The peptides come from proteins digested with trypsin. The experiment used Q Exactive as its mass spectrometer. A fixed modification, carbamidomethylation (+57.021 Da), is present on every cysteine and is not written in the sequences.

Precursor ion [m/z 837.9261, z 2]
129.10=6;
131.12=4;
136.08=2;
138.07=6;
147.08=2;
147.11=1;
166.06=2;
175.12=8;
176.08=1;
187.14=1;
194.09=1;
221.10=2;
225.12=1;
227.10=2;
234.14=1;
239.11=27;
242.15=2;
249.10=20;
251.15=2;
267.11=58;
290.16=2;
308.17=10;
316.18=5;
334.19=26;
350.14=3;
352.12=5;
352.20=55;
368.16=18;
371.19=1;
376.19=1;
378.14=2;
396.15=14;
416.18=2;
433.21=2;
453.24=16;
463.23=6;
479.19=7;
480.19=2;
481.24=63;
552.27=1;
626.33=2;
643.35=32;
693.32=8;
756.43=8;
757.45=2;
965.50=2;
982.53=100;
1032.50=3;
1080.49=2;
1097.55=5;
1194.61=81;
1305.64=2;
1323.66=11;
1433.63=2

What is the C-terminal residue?
R (arginine).

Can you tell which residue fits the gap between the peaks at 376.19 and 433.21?
gap=57.02; residue=glycine (G); residue mass=57.02

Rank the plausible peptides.
ITHEPDPEIPLGSNR, 99%

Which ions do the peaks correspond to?
- 175.12: y1
- 187.14: a2
- 221.10: int TH-H2O
- 227.10: int EP
- 239.11: int TH
- 249.10: int HE-H2O
- 267.11: int HE
- 334.19: b3-H2O
- 350.14: int THE-H2O
- 352.20: b3
- 368.16: int THE
- 376.19: y3
- 416.18: y4-NH3
- 433.21: y4
- 453.24: a4
- 463.23: b4-H2O
- 479.19: int HEPD
- 481.24: b4
- 552.27: int PDPEI
- 626.33: y6-NH3
- 643.35: y6
- 693.32: b6
- 756.43: y7
- 965.50: y9-NH3
- 982.53: y9
- 1032.50: b9
- 1097.55: y10
- 1194.61: y11
- 1305.64: y12-H2O
- 1323.66: y12

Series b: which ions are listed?
b3, b4, b6 and b9.